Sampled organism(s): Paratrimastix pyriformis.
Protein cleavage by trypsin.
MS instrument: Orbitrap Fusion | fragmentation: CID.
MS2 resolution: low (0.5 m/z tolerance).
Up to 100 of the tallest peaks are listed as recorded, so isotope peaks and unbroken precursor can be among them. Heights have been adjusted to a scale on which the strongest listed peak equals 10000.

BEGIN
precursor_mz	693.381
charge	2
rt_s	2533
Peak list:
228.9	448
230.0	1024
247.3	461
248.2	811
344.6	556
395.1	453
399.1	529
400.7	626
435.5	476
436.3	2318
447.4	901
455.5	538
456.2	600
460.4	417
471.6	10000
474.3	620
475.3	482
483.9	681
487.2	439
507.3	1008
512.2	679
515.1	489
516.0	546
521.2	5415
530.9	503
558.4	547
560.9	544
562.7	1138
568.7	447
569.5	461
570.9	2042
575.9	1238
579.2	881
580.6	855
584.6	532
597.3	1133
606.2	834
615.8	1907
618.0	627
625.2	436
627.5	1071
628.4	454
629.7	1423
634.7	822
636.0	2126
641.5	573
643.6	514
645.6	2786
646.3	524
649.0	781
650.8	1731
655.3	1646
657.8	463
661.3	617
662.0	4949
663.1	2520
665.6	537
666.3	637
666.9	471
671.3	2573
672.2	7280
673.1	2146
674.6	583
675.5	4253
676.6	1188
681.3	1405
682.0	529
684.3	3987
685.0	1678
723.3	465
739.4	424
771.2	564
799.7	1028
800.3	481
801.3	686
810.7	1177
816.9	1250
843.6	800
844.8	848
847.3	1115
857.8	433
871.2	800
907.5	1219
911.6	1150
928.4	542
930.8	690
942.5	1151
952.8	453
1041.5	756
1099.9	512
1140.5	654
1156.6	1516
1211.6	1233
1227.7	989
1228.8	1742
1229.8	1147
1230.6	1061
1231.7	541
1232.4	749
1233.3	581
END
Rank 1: [TMT6plex]-GGMTSHAAVVAR
Confidence: 99%
Modifications: a TMT 6/10/11-plex tag on the N-terminus
Molecular formula: C55[13C]4H101N18[15N]O17S
Monoisotopic mass: 1384.7448 Da
Fragment annotation: 471.6 = b8 2+ | 521.2 = b9 2+ | 684.3 = p-H2O 2+ | 575.9 = b4 | 1211.6 = b11 | 942.5 = b8 | 911.6 = y9 | 871.2 = b7 | 1041.5 = b9 | 1140.5 = b10 | 515.1 = y5 | 800.3 = b6 | 723.3 = y7 | 228.9 = y2-NH3